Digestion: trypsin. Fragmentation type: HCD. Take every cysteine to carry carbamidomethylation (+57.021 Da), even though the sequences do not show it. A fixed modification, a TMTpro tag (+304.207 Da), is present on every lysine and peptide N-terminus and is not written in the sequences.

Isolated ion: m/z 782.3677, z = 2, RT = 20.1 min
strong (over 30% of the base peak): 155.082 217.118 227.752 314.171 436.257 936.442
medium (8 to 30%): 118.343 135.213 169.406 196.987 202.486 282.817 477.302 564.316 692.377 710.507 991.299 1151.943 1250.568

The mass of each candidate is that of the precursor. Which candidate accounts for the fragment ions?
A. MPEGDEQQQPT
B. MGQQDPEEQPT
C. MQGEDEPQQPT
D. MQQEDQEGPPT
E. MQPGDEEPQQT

Answer: D
Matching b and y ions: 2 for A, 2 for B, 3 for C, 7 for D and 2 for E.

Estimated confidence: 0.99
What each peak is:
y3: 314.17
y2: 217.12
b1: 436.26
b5: 936.44
GP internal: 155.08
b2: 564.32
b3: 692.38
b8: 1250.57